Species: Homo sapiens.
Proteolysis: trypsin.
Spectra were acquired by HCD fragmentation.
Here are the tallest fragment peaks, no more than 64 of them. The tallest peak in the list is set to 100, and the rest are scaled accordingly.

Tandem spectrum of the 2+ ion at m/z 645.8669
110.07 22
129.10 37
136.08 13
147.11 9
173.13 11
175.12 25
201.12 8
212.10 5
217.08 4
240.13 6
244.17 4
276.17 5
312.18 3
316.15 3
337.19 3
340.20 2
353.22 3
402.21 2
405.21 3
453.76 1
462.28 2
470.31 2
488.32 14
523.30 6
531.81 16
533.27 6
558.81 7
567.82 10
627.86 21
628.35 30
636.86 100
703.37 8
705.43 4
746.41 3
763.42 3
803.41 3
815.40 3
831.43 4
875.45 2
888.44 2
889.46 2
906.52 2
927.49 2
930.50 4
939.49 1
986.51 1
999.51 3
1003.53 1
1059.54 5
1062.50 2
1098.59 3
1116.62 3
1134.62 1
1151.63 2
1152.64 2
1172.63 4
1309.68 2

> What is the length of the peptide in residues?
10 residues long.

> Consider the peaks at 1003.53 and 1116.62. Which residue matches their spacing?
The gap equals 113.09 and corresponds to leucine or isoleucine (L/I), which has a residue mass of 113.08.

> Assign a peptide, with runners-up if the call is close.
LDRFRDSILR, 0.95

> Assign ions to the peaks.
175.12 (y1) | 488.32 (y4) | 453.76 (y7^2+) | 531.81 (y8^2+) | 803.41 (b6) | 402.21 (b6^2+) | 1003.53 (b8) | 1116.62 (b9) | 558.81 (b9^2+) | 470.31 (y4-18) | 523.30 (y8-17^2+) | 986.51 (b8-17) | 1098.59 (b9-18) | 201.12 (a2) | 636.86 (prec-18^2+) | 316.15 (DSI internal)

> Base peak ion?
The peak at m/z 636.86 is assigned to prec-18^2+, which represents the whole peptide after loss of water.

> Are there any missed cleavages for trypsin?
Yes; the enzyme missed 2, after R3 and R5.

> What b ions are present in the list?
b6, b8 and b9.

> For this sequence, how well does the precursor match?
The computed m/z is 645.8675; the error is therefore -0.9 ppm.